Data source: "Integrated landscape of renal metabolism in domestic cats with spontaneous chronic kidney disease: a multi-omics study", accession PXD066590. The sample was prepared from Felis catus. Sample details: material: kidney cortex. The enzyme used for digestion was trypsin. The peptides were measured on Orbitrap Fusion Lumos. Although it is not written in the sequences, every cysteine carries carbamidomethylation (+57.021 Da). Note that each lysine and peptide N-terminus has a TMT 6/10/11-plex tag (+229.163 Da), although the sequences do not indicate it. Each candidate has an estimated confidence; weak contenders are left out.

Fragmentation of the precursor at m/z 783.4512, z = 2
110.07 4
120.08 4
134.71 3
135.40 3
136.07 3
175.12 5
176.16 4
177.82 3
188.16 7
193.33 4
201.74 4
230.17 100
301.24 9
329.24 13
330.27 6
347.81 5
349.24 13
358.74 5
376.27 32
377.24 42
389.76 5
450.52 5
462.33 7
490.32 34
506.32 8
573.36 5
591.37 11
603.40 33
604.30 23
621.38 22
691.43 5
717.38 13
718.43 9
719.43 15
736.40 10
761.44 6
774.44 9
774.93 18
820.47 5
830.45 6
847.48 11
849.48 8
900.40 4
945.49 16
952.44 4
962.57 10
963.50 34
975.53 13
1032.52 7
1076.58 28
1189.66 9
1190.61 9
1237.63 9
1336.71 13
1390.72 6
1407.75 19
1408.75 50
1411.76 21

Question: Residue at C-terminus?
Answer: Lysine, i.e. K.

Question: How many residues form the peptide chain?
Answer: Length: 9 residues.

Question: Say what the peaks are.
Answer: 376.27 is y1 +K; 603.40 is y3 +LN; 718.43 is y4 +D; 847.48 is y5 +E; 975.53 is y6 +Q; 1189.66 is y8 +IT; 377.24 is b1 +F; 490.32 is b2 +I; 591.37 is b3 +T; 719.43 is b4 +Q; 963.50 is b6 +ED; 1076.58 is b7 +L; 1190.61 is b8 +N; 573.36 is b3-18; 830.45 is b5-18; 945.49 is b6-18; 349.24 is a1; 462.33 is a2; 691.43 is a4; 774.44 is precursor-18^2+; 774.93 is precursor-17^2+; 120.08 is imm F; 230.17 is tag ion

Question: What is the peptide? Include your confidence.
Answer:
* FITQEDLNK	almost certain

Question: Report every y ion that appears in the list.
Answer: y1, y3, y4, y5, y6 and y8.

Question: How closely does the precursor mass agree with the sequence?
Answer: m/z calculated: 783.4506. Resulting error: +0.8 ppm.